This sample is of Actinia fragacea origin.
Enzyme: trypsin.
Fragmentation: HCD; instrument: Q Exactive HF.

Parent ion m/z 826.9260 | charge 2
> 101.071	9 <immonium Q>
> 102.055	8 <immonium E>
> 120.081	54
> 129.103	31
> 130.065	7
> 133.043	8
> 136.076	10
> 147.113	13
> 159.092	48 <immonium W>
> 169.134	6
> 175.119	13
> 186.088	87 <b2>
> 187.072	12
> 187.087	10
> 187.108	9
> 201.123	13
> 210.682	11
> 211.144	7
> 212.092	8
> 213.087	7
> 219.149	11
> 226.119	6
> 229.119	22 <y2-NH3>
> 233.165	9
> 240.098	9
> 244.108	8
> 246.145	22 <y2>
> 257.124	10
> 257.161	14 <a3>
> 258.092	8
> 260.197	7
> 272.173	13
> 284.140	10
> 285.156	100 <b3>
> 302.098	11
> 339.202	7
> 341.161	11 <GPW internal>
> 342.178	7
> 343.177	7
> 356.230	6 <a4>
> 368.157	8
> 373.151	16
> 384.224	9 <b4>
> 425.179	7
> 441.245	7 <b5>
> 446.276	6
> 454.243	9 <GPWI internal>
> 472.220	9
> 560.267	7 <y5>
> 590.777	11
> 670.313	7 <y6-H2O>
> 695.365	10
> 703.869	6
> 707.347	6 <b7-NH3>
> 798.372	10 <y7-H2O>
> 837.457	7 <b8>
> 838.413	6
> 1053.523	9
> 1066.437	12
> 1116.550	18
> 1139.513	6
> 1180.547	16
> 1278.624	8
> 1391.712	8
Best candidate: ANVVGPWIQQQGENL
Reliability: secure
Could also be: none close
Molecular formula: C73H113N21O23
Calculated monoisotopic mass: 1651.8318 Da
Mass error: +3.4 ppm
Matched intensity: 44%
Bond coverage: 7 of 14
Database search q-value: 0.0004
Observed mass: 1651.837 Da
Cleavage: one end was not made by the enzyme